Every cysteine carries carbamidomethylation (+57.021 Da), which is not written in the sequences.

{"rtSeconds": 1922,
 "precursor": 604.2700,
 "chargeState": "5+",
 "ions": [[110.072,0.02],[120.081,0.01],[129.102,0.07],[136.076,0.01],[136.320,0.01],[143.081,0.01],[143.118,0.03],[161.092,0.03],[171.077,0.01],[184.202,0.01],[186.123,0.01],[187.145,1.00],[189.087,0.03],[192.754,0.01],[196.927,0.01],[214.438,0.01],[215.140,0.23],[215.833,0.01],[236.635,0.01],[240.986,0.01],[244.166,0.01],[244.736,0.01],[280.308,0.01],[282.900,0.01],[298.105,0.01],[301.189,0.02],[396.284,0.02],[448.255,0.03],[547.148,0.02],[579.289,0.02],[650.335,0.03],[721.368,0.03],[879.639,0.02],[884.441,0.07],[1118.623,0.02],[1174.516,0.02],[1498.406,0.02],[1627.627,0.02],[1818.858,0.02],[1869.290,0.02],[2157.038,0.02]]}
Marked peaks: imm. H = 110.07; imm. F = 120.08; y1-H2O = 129.10; imm. Y = 136.08; int AA = 143.08; int TS-CO = 161.09; int TS-H2O = 171.08; int GK = 186.12; a2 = 187.15; int TS = 189.09; b2 = 215.14; y2 = 244.17; y3 = 301.19; y4 = 448.26; y5 = 579.29; y6 = 650.34; y7 = 721.37; y8 = 884.44
Possible sequences:
1. LTSGGHAEHEGKPYCN(deam)HPCYAAMFGPK 0.80
2. LTSGGHAEHEGKPYCNHPCYAAMFGPK at M+1 0.05
Either deamidation, or the instrument picked a heavier isotope.
From protein: Cysteine-rich protein 1 (CRIP1, P50238)

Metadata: Sample organism: Homo sapiens. Fragmentation was carried out by HCD.